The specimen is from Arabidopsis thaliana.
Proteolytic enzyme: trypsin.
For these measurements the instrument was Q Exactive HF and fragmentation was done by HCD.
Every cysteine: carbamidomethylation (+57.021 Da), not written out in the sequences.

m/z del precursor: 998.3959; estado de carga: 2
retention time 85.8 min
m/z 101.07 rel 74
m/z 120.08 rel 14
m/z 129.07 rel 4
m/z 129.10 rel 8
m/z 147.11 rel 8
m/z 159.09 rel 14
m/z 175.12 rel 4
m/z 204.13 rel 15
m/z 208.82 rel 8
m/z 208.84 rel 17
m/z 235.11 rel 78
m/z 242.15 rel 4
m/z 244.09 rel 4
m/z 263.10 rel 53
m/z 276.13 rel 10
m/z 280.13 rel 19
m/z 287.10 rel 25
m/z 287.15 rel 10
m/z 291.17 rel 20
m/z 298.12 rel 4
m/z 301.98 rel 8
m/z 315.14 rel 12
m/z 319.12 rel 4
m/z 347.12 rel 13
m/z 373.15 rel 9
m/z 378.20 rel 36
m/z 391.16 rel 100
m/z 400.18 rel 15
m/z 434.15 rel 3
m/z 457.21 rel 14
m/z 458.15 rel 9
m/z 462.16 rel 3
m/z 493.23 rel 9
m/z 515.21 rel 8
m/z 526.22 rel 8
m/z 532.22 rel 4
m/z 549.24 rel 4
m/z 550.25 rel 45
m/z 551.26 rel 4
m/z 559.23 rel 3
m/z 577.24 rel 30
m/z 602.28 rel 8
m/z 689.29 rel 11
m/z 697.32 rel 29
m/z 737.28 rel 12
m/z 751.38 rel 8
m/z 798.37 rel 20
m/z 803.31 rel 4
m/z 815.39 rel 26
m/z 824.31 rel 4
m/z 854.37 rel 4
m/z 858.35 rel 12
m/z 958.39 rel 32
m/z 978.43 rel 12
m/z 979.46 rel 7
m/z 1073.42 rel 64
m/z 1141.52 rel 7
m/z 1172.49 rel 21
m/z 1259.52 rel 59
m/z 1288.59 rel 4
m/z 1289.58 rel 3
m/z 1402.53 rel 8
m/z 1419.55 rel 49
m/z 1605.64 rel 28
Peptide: DFQWCSVDCTFGDSSGK
Est. probability: 0.99
Modified residues: only the fixed ones; Chemical formula: C84H118N22O31S2; Mass error: -0.1 ppm; Explained intensity: 78%; Bonds covered: 15 of 16; Measured neutral mass: 1994.777 Da
Peak identities:
imm(Q): 101.07
imm(F): 120.08
y1-H2O: 129.10
y1: 147.11
imm(W): 159.09
y2: 204.13
a2: 235.11
b2: 263.10
internal FQ: 276.13
internal QW-CO: 287.15
y3: 291.17
internal QW: 315.14
internal WC-CO: 319.12
internal WC: 347.12
b3-H2O: 373.15
y4: 378.20
b3: 391.16
internal WCS: 434.15
y5: 493.23
a4: 549.24
y6: 550.25
b4-H2O: 559.23
b4: 577.24
y7: 697.32
b5: 737.28
y8: 798.37
y14^2: 803.31
b6: 824.31
y15-H2O^2: 858.35
y9: 958.39
y10: 1073.42
y11: 1172.49
y12: 1259.52
y13-NH3: 1402.53
y13: 1419.55
y14: 1605.64